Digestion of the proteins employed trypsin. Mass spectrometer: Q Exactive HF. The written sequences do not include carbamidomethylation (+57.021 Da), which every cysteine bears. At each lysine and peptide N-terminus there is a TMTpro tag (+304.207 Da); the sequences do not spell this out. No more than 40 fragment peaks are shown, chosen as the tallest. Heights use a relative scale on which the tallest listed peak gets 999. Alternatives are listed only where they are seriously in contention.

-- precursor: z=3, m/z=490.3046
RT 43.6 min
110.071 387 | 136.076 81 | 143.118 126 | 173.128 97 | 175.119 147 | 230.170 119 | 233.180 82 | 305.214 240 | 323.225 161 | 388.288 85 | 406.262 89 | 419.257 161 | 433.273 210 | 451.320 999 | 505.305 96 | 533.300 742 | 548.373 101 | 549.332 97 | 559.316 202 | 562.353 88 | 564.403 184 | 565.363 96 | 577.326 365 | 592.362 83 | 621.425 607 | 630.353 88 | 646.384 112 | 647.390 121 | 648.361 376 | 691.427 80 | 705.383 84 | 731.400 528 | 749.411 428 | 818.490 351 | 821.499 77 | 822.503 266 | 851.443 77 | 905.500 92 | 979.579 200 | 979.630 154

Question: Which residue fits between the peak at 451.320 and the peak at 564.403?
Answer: The difference is 113.083, which corresponds to leucine or isoleucine (L/I), residue mass 113.084.

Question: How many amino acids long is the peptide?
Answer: 9 residues.

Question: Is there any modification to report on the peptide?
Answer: Negative.

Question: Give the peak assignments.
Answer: 451.320 (y1) | 621.425 (y3) | 731.400 (b5-H2O) | 749.411 (b5) | 648.361 (b4) | 577.326 (b3) | 305.214 (cleaved tag) | 433.273 (b1) | 559.316 (b3-H2O) | 564.403 (y2) | 549.332 (a3) | 905.500 (b7) | 630.353 (b4-H2O)

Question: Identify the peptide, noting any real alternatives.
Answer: QGSATVGLK
Confidence: secure